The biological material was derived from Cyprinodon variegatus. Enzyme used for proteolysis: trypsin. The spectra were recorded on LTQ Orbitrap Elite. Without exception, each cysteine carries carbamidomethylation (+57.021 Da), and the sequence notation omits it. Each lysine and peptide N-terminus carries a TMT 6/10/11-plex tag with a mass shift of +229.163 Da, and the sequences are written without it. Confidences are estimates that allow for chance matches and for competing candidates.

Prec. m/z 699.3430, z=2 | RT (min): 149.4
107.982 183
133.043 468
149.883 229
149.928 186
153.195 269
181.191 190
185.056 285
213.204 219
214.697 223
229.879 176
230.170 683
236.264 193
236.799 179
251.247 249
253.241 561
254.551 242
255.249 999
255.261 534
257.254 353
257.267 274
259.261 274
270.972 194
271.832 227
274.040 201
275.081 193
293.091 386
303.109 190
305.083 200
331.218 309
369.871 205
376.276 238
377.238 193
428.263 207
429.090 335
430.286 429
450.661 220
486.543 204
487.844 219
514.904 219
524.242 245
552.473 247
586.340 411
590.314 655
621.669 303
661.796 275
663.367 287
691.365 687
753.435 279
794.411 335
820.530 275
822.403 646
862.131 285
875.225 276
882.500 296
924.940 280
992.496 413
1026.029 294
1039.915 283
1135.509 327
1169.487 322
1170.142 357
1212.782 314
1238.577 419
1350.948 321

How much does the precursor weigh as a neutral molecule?
The expression (m/z − 1.00728) × 2 evaluates to 1396.671 Da.

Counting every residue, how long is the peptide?
Length: 10 residues.

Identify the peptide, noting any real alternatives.
1) TVCTMLGLCN (very strong)

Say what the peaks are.
m/z 133.043: imm. C(cam)
m/z 230.170: whole tag
m/z 275.081: y(2)-H2O
m/z 293.091: y(2)
m/z 331.218: b(1)
m/z 430.286: b(2)
m/z 590.314: b(3)
m/z 663.367: a(4)
m/z 691.365: b(4)
m/z 794.411: a(5)
m/z 822.403: b(5)